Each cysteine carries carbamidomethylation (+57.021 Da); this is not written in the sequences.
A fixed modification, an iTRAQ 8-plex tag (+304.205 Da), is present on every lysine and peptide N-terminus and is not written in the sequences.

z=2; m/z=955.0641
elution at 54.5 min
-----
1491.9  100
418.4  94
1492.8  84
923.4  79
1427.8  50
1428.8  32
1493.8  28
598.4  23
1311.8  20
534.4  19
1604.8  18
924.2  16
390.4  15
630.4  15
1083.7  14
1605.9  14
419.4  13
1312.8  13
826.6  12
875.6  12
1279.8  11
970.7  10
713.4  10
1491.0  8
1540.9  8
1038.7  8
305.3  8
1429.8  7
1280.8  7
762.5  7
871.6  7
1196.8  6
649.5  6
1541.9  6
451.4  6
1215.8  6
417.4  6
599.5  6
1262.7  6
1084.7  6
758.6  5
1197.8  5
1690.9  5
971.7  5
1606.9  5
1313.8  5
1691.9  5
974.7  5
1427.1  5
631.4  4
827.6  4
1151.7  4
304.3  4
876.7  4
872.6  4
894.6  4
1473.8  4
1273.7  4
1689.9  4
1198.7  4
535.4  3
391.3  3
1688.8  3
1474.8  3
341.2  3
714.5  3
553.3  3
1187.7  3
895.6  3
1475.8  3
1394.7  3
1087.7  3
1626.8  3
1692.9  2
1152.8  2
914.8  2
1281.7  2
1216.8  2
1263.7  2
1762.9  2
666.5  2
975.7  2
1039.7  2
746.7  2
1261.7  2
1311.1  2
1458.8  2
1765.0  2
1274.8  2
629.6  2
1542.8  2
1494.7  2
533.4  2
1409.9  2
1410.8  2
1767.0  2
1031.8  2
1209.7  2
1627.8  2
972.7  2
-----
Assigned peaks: a1 (390.4), b1 (418.4), b1 isotope (419.4), y1 (451.4), y2 (598.4), y2 isotope (599.5), b3 (630.4), b3 isotope (631.4), y3 (713.4), y3 isotope (714.5), b4 (758.6), y4 (826.6), y4 isotope (827.6), b5 (871.6), b5 isotope (872.6), b6 (970.7), b6 isotope (971.7), y6 (1038.7), y6 isotope (1039.7), b7 (1083.7), b7 isotope (1084.7), y7 (1151.7), y7 isotope (1152.8), b8 (1196.8), b8 isotope (1197.8), y8-NH3 (1262.7), y8-NH3 isotope (1263.7), y8 (1279.8), y8 isotope (1280.8), b9 (1311.8), b9 isotope (1312.8), b10 (1458.8), y10-H2O (1473.8), y10 (1491.9), y10 isotope (1492.8)
Match: IPDQLVILDM[Oxidation]K
Confidence in the match: 0.99
Theoretical neutral mass: 1908.1215 Da | Error: -4.1 ppm | Share of listed intensity explained: 54% | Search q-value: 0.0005

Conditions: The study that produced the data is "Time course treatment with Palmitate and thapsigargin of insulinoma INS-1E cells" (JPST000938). The sample analysed here came from Rattus rattus. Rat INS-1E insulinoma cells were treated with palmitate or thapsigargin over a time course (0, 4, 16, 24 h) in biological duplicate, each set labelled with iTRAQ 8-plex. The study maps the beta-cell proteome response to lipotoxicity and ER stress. The proteins were cleaved with trypsin. Tandem mass spectra were obtained on LTQ Orbitrap Velos by means of CID fragmentation. Fragments were measured at unit resolution, so match them within 0.5 m/z.